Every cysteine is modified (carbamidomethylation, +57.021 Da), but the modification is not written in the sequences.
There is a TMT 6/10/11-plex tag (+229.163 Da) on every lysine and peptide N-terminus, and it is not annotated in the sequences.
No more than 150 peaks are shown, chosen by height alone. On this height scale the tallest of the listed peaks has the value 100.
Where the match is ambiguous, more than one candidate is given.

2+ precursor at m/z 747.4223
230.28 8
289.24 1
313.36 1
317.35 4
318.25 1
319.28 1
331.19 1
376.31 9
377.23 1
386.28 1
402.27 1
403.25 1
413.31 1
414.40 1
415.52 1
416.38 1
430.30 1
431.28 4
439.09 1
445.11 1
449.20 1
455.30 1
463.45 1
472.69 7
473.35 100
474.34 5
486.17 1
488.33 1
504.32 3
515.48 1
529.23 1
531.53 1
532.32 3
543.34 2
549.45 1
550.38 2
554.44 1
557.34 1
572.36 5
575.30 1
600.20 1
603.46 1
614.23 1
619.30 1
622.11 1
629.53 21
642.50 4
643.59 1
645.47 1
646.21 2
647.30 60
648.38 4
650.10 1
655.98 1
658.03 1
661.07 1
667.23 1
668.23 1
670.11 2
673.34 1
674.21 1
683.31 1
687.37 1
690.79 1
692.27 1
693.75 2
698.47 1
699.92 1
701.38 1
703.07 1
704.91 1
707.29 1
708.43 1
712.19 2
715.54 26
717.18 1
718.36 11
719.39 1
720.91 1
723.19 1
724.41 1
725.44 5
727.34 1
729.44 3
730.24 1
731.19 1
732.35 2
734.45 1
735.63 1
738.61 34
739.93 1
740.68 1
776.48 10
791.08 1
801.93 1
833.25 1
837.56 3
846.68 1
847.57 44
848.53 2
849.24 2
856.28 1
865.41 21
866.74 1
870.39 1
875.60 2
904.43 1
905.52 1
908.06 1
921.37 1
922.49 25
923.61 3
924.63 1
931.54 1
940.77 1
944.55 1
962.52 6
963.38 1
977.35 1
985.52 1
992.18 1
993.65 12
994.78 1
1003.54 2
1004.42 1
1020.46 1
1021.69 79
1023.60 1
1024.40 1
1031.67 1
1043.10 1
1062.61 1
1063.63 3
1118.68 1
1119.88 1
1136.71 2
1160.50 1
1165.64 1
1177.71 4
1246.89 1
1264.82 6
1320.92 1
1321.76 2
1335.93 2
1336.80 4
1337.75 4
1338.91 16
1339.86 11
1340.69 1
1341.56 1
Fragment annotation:
376.31 → y1
473.35 → y2
572.36 → y3
629.53 → y4
776.48 → y5
847.57 → y6
962.52 → y7
1063.63 → y8
1177.71 → y9
317.35 → b1
431.28 → b2
532.32 → b3
647.30 → b4
718.36 → b5
865.41 → b6
922.49 → b7
1021.69 → b8
504.32 → a3
738.61 → precursor-H2O²⁺
377.23 → y1 isotope
474.34 → y2 isotope
648.38 → b4 isotope
719.39 → b5 isotope
848.53 → y6 isotope
923.61 → b7 isotope
963.38 → y7 isotope
Proposed peptide: SNTDAFGVPK
Estimated confidence: secure
Mods: only the fixed ones; Chemical formula: C61[13C]8H110N14[15N]2O20; Precursor mass error: +0.6 ppm; Matched intensity: 68%; Bonds covered: 9 of 9; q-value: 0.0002; Source protein: Transcription elongation factor (PAPYR_3573, A0ABQ8ULX8); Residues: 79-88; Order not shown by the fragments: none

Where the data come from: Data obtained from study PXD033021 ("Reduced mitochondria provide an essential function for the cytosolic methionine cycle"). Species: Paratrimastix pyriformis. Recorded for this sample: material: cells; tmt channels: differential centrifugation subcellular fractions (LOPIT). Enzyme: trypsin. Spectra were acquired by CID fragmentation; the instrument was Orbitrap Fusion. Fragment tolerance: 0.5 m/z.